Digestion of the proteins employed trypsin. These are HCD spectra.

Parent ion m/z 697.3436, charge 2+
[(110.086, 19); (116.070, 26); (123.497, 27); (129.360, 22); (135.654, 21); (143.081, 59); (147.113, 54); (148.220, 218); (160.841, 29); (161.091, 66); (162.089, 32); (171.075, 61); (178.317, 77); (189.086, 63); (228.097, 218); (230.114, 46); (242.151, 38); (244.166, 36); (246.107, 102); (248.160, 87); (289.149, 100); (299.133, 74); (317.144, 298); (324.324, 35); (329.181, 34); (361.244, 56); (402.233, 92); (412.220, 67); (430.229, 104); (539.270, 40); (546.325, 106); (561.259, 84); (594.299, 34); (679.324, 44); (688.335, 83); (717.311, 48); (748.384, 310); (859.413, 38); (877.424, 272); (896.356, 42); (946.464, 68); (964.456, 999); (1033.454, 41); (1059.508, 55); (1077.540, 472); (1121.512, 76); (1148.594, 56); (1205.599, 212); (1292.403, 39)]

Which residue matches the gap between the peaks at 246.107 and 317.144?
Observed 71.037, residue mass 71.037, matched to alanine (A).

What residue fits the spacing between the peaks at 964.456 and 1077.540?
A gap of 113.084 fits leucine or isoleucine (L/I), residue mass 113.084.

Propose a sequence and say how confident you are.
STGALSESDGQLTK (0.99)

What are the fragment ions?
147.113,y1
161.091,a2
171.075,b2-H2O
189.086,b2
228.097,b3-H2O
230.114,internal TGA
242.151,internal QL
246.107,b3
248.160,y2
289.149,a4
299.133,b4-H2O
317.144,b4
329.181,internal GALS
361.244,y3
402.233,a5
412.220,b5-H2O
430.229,b5
539.270,y10++
546.325,y5
594.299,y12-H2O++
688.335,precursor-H2O++
748.384,y7
859.413,y8-H2O
877.424,y8
964.456,y9
1033.454,b11
1077.540,y10
1205.599,y12

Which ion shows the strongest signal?
The ion at m/z 964.456 is y9, corresponding to the last 9 residues (SESDGQLTK), charge 1+.

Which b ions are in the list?
b2, b3, b4, b5 and b11.